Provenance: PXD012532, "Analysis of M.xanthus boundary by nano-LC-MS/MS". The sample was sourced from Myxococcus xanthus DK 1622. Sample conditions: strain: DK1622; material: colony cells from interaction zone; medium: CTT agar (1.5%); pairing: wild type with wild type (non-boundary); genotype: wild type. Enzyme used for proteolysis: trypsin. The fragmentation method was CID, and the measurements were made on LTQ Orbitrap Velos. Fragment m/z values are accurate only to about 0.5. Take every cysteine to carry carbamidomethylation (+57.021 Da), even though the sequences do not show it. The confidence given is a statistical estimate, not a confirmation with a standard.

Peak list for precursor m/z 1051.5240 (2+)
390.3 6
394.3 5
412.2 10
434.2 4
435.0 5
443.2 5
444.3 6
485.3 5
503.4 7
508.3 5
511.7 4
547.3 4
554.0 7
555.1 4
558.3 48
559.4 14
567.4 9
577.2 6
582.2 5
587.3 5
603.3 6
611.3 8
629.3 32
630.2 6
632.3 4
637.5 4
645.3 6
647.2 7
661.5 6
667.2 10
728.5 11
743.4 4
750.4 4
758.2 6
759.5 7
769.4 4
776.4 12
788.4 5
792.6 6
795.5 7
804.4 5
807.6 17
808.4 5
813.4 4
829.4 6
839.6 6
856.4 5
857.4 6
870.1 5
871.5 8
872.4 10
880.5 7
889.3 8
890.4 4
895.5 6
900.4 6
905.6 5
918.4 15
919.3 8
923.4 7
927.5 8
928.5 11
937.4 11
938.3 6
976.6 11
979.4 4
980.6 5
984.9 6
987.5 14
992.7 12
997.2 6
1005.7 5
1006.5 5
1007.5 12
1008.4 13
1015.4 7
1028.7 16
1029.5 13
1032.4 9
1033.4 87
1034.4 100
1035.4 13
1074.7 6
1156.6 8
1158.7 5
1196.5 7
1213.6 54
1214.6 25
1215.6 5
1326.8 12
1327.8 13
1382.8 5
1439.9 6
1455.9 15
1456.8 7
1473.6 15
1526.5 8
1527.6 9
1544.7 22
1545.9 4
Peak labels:
* 390.3 = y3 +DKK
* 558.3 = y5 +PA
* 629.3 = y6 +A
* 728.5 = y7 +V
* 856.4 = y8 +Q
* 927.5 = y9 +A
* 1028.7 = y10 +T
* 1156.6 = y11 +Q
* 1213.6 = y12 +G
* 1326.8 = y13 +I
* 1439.9 = y14 +L
* 937.4 = y17^2 +NCC
* 503.4 = b4
* 776.4 = b6 +CL
* 889.3 = b7 +I
* 1473.6 = b13
* 1544.7 = b14 +A
* 444.3 = y4-17
* 611.3 = y6-18
* 1196.5 = y12-17
* 485.3 = b4-18
* 645.3 = b5-18
* 758.2 = b6-18
* 872.4 = b7-17
* 1527.6 = b14-17
* 918.4 = a8
* 928.5 = b8-18 or y17-18^2
* 559.4 = y5 iso1
* 630.2 = y6 iso1
* 890.4 = b7 iso1
* 1214.6 = y12 iso1
* 1545.9 = b14 iso1
Best match: EVNCCLIGQTAQVAPADKK
Estimated confidence: very high, 99%
Elemental formula: C87H148N26O30S2
Bond coverage: 13 of 18
Residues the ladder does not order: E1-V2, N3-C4, P15-A16, D17-K19